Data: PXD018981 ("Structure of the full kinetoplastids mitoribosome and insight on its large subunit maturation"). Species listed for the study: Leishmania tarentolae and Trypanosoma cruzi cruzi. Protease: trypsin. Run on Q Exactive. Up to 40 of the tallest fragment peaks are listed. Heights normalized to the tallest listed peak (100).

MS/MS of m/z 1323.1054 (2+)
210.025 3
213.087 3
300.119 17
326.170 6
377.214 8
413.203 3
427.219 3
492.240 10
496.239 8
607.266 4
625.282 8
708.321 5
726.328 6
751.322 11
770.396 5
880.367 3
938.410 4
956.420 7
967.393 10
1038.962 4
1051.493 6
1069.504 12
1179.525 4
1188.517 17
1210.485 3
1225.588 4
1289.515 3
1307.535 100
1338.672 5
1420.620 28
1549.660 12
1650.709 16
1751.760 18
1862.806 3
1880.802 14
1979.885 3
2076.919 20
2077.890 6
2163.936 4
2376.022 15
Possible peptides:
  GVIPDSPVETTELPNESEGSDDTTR | confident
PTMs: none
Calculated mass: 2644.1988 Da
Cleavages seen: 17 of 24
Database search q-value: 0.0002
Residues the ladder does not order: G1-I3, P4-D5, N15-E16, G19-S20, T23-R25
Ion assignments:
210.025 3 n/a
213.087 3 internal PD
300.119 17 internal PDS
326.170 6 internal IPD
377.214 8 y3
413.203 3 internal IPDS
427.219 3 internal PVET
492.240 10 y4
496.239 8 internal PDSPV
607.266 4 y5
625.282 8 internal PDSPVE
708.321 5 n/a
726.328 6 n/a
751.322 11 y7
770.396 5 n/a
880.367 3 y8
938.410 4 n/a
956.420 7 n/a
967.393 10 y9
1038.962 4 y19 2+
1051.493 6 n/a
1069.504 12 n/a
1179.525 4 y22-H2O 2+
1188.517 17 y22 2+
1210.485 3 y11
1225.588 4 b12
1289.515 3 y12-H2O
1307.535 100 y12
1338.672 5 b13
1420.620 28 y13
1549.660 12 y14
1650.709 16 y15
1751.760 18 y16
1862.806 3 y17-H2O
1880.802 14 y17
1979.885 3 y18
2076.919 20 y19
2077.890 6 n/a
2163.936 4 y20
2376.022 15 y22